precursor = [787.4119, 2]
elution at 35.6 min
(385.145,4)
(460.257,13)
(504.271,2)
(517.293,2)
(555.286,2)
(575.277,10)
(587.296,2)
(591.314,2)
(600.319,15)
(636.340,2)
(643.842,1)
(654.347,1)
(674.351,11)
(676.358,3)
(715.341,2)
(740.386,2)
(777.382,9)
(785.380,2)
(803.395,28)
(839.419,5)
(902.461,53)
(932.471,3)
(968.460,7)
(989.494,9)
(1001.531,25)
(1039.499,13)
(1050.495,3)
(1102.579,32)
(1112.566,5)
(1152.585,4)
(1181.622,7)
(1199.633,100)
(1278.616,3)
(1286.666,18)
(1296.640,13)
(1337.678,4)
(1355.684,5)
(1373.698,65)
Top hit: SISSPTVVEVDLGDR
Reliability: 99%
Modified residues: none
Calculated monoisotopic mass: 1572.7995 Da
Matched intensity: 80%
Bonds covered: 10 of 14
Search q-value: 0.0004
Measured neutral mass: 1572.809 Da
Peak identities: 460.257: y4, 575.277: y5 +D, 674.351: y6 +V, 803.395: y7 +E, 902.461: y8 +V, 1001.531: y9 +V, 1102.579: y10 +T, 1199.633: y11 +P, 600.319: y11²⁺, 1286.666: y12 +S, 643.842: y12²⁺, 1373.698: y13 +S, 785.380: y7-H2O, 1181.622: y11-H2O, 591.314: y11-H2O²⁺, 1355.684: y13-H2O, 555.286: b6-H2O, 654.347: b7-H2O
Another precursor seems to contribute: QFGSLAEYTAVEEK/2 at m/z 786.39, with 504.271: y4, 676.358: y6, 839.419: y7, 968.460: y8, 1039.499: y9, 1152.585: y10, 1296.640: y12

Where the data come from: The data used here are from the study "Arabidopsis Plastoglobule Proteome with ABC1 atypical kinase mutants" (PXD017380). Taxonomy: Arabidopsis thaliana. Experimental condition: strain: Col-0; time: 2.5 weeks growth; medium: soil, 16 hour photoperiod. The peptides result from digestion with trypsin. The instrument in this experiment was Q Exactive.